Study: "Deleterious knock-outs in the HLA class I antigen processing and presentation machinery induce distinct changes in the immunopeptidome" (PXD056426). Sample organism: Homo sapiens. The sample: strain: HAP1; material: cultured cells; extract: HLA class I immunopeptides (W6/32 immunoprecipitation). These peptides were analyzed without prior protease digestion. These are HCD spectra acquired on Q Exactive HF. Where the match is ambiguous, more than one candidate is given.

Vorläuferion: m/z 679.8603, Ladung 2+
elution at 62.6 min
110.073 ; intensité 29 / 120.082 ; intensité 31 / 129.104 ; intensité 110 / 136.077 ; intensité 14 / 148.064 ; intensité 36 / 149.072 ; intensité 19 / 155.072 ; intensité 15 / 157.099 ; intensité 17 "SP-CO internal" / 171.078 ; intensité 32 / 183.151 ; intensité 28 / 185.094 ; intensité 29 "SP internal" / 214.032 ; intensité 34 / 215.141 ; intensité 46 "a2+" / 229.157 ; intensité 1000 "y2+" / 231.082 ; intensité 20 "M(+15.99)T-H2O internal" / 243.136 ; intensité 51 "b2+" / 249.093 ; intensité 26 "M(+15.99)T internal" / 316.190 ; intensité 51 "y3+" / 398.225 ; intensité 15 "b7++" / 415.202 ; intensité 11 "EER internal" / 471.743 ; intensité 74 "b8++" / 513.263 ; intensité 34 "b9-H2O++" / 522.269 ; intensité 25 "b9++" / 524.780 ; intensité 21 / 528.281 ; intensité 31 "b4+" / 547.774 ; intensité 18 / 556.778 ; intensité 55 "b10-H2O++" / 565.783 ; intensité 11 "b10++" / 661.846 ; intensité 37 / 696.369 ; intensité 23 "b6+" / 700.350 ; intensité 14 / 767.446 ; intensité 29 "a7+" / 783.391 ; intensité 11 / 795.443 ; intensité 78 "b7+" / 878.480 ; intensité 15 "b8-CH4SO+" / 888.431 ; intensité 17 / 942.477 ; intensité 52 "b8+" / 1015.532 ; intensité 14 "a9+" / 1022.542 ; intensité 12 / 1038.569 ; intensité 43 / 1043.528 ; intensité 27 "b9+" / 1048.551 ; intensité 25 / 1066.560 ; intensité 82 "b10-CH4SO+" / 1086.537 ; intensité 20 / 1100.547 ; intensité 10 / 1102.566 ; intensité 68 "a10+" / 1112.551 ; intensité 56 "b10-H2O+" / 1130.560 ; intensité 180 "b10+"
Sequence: LEERPAVM(+15.99)TSPL
Assignment confidence: 0.99
Mass error: +11.0 ppm
Intensity explained: 79%
Backbone bonds with an ion: 7 of 11
Protein's organism: Homo sapiens
Neutral mass: 1357.706 Da
Order taken from the database: L1-E2, E3-R4, P5-A6, P11-L12